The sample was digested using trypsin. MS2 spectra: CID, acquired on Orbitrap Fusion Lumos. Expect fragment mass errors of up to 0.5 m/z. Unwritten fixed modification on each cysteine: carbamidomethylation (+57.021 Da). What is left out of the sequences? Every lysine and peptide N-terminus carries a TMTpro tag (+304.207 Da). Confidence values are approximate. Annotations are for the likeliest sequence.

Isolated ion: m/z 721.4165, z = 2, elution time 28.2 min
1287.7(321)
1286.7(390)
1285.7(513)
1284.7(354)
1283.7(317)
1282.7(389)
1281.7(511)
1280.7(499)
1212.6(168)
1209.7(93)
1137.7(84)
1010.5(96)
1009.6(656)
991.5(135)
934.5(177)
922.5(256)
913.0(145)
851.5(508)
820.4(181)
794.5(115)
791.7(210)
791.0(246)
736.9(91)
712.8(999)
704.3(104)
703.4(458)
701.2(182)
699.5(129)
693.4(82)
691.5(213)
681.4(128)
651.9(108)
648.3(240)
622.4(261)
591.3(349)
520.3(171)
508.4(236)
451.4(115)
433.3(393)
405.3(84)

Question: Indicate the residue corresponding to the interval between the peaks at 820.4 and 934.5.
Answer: The interval measures 114.1 and matches asparagine (N), residue mass 114.0.

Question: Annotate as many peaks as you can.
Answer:
y1: 451.4
y2: 508.4
y3: 622.4
y5: 794.5
y6: 851.5
y7: 922.5
y8: 1009.6
b1: 433.3
b2: 520.3
b3: 591.3
b4: 648.3
b6: 820.4
b7: 934.5
b8: 991.5
a1: 405.3
a5: 691.5
p-18^2+: 712.8
y8 M+1: 1010.5

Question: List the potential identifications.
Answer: {"QSAGATNGK": "99%"}

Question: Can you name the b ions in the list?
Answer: b1, b2, b3, b4, b6, b7 and b8.

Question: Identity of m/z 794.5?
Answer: That's y5 at m/z 794.5, in other words the last 5 residues (ATNGK), charge 1+.

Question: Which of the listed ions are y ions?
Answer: y1, y2, y3, y5, y6, y7 and y8.